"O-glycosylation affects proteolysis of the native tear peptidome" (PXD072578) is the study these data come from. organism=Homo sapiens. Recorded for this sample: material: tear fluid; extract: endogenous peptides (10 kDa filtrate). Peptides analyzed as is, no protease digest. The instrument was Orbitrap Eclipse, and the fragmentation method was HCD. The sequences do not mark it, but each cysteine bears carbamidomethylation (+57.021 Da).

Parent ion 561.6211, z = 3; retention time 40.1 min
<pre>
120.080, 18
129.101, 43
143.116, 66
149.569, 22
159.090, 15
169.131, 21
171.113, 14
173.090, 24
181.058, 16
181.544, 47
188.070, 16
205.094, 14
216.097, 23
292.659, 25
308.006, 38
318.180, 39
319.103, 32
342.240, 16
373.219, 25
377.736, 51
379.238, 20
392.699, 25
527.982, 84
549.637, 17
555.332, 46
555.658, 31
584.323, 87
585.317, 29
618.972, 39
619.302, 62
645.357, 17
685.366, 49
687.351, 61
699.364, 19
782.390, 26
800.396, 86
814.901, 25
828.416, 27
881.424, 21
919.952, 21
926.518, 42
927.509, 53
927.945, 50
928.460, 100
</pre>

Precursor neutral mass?
(m/z − 1.00728) × 3 = 1681.841 Da.

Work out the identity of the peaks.
y3 +PTR (373.22); y5 +PN (584.32); y5++ (292.66); y6 +T (685.37); y7 +D (800.40); b2 +GI (171.11); b6 (687.35); b7++ +P (392.70); y7-H2O (782.39); a2 (143.12)

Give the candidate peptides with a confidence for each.
GIKCLDPVDTPNPTR (prob. 0.99)

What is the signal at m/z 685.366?
At m/z 685.366 the ion is y6, which denotes the last 6 residues (TPNPTR), charge 1+.